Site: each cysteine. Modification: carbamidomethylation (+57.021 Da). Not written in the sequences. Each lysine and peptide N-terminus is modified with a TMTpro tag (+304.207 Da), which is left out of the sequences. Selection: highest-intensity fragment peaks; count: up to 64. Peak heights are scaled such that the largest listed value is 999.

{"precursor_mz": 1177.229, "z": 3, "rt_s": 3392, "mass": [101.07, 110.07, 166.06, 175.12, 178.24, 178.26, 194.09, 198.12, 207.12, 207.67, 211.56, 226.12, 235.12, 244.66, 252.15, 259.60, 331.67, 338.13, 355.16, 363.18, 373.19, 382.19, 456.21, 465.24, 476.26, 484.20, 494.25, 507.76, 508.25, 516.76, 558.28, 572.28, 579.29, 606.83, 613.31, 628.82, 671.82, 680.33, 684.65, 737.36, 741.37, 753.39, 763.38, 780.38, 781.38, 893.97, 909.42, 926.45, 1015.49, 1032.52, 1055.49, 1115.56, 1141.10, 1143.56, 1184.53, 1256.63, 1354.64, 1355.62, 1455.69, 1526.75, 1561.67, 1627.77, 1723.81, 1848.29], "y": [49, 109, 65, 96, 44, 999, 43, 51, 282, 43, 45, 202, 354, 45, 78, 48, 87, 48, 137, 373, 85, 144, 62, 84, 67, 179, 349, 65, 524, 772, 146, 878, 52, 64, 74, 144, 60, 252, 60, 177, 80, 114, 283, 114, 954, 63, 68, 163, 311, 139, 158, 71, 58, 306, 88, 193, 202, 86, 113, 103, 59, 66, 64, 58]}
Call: CNTTPHQIPQEEYTATGLEENAQYQFR
Reliability: very high
Theoretical neutral mass: 3528.6541 Da | Backbone bonds with an ion: 16 of 26 | Neutral mass: 3528.665 Da | Residues whose order the peaks leave open: P5-H6, P9-Y13, T14-A15, G17-L18, N21-A22, Y24-F26
Peaks accounted for: 175.12 = y1 +R; 613.31 = y4 +YQF; 741.37 = y5 +Q; 926.45 = y7 +NA; 1055.49 = y8 +E; 1184.53 = y9 +E; 1354.64 = y11 +GL; 1455.69 = y12 +T; 1627.77 = y14 +TA; 465.24 = b1 +C; 579.29 = b2 +N; 680.33 = b3 +T; 781.38 = b4 +T; 1015.49 = b6 +PH; 508.25 = b6++; 1143.56 = b7 +Q; 572.28 = b7++; 1256.63 = b8 +I; 628.82 = b8++; 909.42 = y7-NH3; 763.38 = b4-H2O; 753.39 = a4; 1115.56 = a7; 198.12 = int. PQ-CO; 207.12 = int. PH-CO; 226.12 = int. PQ; 235.12 = int. PH; 355.16 = int. PQE; 363.18 = int. PHQ; 476.26 = int. PHQI; 484.20 = int. PQEE; 101.07 = immonium Q; 110.07 = immonium H

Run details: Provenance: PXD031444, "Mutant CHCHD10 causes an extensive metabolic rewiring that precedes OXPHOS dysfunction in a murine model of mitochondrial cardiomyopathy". The sample material stems from Mus musculus. The sample: material: heart. The peptides result from digestion with trypsin. Run on Orbitrap Fusion Lumos, fragmented with HCD.